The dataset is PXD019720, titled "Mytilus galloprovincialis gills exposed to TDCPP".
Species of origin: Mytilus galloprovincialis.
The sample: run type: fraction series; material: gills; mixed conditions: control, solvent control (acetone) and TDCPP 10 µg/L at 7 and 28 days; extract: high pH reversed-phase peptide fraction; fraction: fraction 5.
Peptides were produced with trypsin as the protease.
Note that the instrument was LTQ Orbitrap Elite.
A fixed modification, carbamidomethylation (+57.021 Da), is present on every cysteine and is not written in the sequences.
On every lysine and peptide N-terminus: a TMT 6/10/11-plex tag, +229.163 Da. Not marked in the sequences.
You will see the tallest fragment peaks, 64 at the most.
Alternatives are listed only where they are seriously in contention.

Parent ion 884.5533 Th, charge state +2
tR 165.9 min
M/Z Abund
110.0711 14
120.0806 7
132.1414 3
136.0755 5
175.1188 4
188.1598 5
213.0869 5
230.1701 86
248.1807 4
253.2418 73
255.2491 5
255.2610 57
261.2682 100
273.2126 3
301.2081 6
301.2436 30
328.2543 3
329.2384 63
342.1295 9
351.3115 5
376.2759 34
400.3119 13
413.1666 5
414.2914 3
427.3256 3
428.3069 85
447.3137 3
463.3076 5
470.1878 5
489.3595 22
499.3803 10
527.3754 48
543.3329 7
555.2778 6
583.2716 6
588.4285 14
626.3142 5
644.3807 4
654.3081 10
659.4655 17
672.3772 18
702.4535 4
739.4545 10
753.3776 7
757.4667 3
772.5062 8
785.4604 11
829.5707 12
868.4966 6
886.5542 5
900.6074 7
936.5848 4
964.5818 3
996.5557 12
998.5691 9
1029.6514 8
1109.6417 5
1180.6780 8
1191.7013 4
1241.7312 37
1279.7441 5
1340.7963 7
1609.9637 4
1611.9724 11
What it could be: {"VVVPDEAGLAVLK": 0.99}
Chemical formula: C76[13C]8H144N16[15N]2O22 | Bond coverage: 11 of 12 | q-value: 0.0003 | Protein: Uncharacterized protein (MGAL_10B071818, A0A8B6D982) | Protein positions: 416-428 | Protein's organism: Mytilus galloprovincialis | Neutral mass: 1767.092 Da
Peaks accounted for: 213.0869: internal PD, 230.1701: intact tag, 301.2436: a1, 329.2384: b1, 342.1295: internal PDE, 376.2759: y1, 400.3119: a2, 413.1666: internal PDEA, 428.3069: b2, 470.1878: internal PDEAG, 489.3595: y2, 499.3803: a3, 527.3754: b3, 583.2716: internal PDEAGL, 588.4285: y3, 659.4655: y4, 739.4545: b5, 829.5707: y6, 868.4966: b6, 900.6074: y7, 996.5557: b8, 1029.6514: y8, 1109.6417: b9, 1180.6780: b10, 1241.7312: y10, 1279.7441: b11, 1340.7963: y11